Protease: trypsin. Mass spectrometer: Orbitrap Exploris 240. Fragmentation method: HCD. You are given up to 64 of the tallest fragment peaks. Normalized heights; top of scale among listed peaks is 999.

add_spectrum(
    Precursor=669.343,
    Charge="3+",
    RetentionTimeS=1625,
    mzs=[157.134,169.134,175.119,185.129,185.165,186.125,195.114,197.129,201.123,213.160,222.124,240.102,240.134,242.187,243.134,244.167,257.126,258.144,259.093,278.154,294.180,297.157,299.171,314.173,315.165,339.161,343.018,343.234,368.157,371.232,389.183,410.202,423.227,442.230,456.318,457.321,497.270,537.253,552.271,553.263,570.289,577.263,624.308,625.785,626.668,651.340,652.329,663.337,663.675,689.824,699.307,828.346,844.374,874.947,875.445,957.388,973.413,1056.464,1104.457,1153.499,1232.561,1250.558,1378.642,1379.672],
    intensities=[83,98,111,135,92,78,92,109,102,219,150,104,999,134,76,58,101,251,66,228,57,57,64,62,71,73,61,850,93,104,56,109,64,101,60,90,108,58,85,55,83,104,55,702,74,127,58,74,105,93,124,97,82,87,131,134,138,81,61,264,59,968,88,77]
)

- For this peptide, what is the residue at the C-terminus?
  K, lysine.

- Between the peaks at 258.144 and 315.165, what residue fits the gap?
  The peaks are 57.021 apart, matching glycine (G) with residue mass 57.021.

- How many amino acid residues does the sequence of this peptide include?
  It contains 17 residues.

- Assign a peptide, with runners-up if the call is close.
  EKGTVIKPPVEEYEEMK (99%)

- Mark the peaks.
  240.134: b2-H2O
1250.558: y10
625.785: y10(2+)
1153.499: y9
258.144: b2
278.154: y2
213.160: int. VI
242.187: int. IK
957.388: y7
875.445: y15(2+) M+1
699.307: y5
197.129: int. PV
497.270: b5-H2O
663.675: precursor-NH3(3+)
577.263: y9(2+)
371.232: int. GTVI
201.123: int. TV
169.134: int. PV-CO
828.346: y6
689.824: y11(2+)
195.114: int. PP
185.165: int. VI-CO
1378.642: y11
874.947: y15(2+)
552.271: int. PPVEE
1056.464: y8
186.125: int. KG
663.337: precursor-H2O(3+)
315.165: b3
259.093: int. EE
423.227: int. PPVE
1232.561: y10-H2O
297.157: b3-H2O
294.180: int. PPV
389.183: y3-H2O

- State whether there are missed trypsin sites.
  The enzyme failed to cut after K2, giving a count of 1.

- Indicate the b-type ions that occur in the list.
  b2 and b3.

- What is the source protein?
  Ankycorbin (RAI14, Q9P0K7), residues 564 to 580.